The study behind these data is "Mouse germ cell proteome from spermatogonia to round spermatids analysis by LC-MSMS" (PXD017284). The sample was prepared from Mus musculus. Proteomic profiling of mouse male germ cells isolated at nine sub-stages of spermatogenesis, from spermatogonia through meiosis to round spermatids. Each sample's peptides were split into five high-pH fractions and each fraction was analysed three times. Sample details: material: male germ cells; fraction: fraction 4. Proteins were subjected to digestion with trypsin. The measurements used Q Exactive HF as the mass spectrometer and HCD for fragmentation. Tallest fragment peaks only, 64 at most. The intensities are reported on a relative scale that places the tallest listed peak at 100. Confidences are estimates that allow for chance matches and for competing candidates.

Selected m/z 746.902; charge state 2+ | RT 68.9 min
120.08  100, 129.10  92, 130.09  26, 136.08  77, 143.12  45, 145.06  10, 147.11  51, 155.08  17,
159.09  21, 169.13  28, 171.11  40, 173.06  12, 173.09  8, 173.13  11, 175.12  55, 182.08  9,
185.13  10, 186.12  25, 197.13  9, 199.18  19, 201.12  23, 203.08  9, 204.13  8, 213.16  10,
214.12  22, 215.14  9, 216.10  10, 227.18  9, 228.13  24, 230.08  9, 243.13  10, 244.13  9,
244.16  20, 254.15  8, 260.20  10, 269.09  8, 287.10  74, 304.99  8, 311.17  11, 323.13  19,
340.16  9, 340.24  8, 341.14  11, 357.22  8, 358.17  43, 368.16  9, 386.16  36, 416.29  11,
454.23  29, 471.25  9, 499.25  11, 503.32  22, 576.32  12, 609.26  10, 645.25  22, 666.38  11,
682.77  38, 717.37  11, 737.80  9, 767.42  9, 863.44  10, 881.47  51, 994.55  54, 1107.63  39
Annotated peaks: y1-H2O at 129.10; y1-NH3 at 130.09; Imm-Y at 136.08; a2 at 145.06; y1 at 147.11; b2 at 173.06; internal SGV at 244.13; y2 at 260.20; b3-H2O at 269.09; b3 at 287.10; a4 at 358.17; b4-H2O at 368.16; b4 at 386.16; y4 at 416.29; b5 at 499.25; y5 at 503.32; y6 at 666.38; y7 at 767.42; y8 at 881.47; y9 at 994.55; y10 at 1107.63
Top candidate: GDNVLINTYSGVLK [very high]
Mods: none; Molecular formula: C66H109N17O22; Monoisotopic mass: 1491.7933 Da; Explained intensity: 46%; Cleavages seen: 11 of 13; Protein: Mitogen-activated protein kinase kinase kinase 5 (Map3k5, O35099); Observed mass: 1491.789 Da; Stretches of unproven order: G1-D2, G11-V12